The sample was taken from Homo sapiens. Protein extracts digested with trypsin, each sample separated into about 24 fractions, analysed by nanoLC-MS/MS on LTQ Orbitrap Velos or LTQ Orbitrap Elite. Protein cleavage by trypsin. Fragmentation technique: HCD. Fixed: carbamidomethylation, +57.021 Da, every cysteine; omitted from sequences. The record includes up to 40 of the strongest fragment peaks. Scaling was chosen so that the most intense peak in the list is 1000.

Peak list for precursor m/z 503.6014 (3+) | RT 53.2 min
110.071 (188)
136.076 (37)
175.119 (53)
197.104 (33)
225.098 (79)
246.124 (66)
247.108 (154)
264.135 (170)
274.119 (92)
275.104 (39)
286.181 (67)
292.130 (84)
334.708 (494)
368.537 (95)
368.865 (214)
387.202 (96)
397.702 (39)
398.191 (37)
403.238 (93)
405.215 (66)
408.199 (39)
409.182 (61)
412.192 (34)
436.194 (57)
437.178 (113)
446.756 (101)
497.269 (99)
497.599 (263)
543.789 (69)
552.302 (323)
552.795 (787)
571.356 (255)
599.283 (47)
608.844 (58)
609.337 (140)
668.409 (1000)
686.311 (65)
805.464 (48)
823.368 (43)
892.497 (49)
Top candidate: QYLPN[+0.9840]SHPPTVVR (highly likely, 95%) / QYLPNSHPPTVVR with an M+1 precursor (less likely, 5%)
Modifications: deamidation on N5 | Matched intensity: 82% | Cleavages seen: 7 of 12 | Protein: Kappa-casein (CSN3, P07498) | Neutral mass: 1507.782 Da | Order not fixed by the main ion series: Q1-Y2, P4-N5, P9-V12
Ions assigned under the best match: 175.119 -> y1, 571.356 -> y5, 286.181 -> y5^2+, 668.409 -> y6, 334.708 -> y6^2+, 805.464 -> y7, 403.238 -> y7^2+, 892.497 -> y8, 446.756 -> y8^2+, 552.795 -> y10^2+, 368.865 -> y10^3+, 609.337 -> y11^2+, 292.130 -> b2, 405.215 -> b3, 543.789 -> y10-18^2+, 274.119 -> b2-18, 275.104 -> b2-17, 387.202 -> b3-18, 599.283 -> b5-18, 686.311 -> b6-18, 823.368 -> b7-18, 412.192 -> b7-18^2+, 264.135 -> a2, 497.599 -> prec-18^3+, 197.104 -> SH-28 internal, 225.098 -> SH internal, 437.178 -> PN[+0.9840]SH internal, 110.071 -> Imm-H, 136.076 -> Imm-Y